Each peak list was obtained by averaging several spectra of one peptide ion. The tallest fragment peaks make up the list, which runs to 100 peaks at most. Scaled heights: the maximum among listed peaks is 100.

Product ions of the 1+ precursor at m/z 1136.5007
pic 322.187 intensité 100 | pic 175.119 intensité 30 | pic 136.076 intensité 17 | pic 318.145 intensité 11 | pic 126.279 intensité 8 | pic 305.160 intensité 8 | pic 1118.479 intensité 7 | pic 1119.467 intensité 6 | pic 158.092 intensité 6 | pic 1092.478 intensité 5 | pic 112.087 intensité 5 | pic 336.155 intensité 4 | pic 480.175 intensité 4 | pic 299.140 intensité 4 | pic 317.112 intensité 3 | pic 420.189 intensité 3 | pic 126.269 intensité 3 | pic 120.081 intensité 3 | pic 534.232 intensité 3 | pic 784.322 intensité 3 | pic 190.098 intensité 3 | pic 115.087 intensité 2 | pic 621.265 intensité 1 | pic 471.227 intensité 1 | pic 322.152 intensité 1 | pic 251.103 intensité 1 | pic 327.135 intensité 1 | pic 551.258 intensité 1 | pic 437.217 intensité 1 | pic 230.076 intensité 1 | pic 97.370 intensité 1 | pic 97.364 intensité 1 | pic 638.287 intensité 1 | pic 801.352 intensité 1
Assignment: ATYYSNDFR
Probability: 99%
Mods: none
Elemental formula: C51H69N13O17
Source protein: Elongation factor P (efp, P0A6N4)
Protein's organism: Escherichia coli
Residues whose order the peaks leave open: A1-Y3
Marked peaks: 175.119 y1 | 322.187 y2 | 437.217 y3 | 551.258 y4 | 638.287 y5 | 801.352 y6 | 336.155 b3 | 534.232 y4-NH3 | 621.265 y5-NH3 | 784.322 y6-NH3 | 1118.479 parent-H2O | 1119.467 parent-NH3 | 230.076 int ND | 251.103 int YS | 299.140 int YY-CO | 317.112 int SND | 327.135 int YY | 480.175 int YSND | 112.087 Imm-R-NH3 | 120.081 Imm-F | 136.076 Imm-Y

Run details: Sample source (organism): Escherichia coli. The spectra were recorded with HCD fragmentation.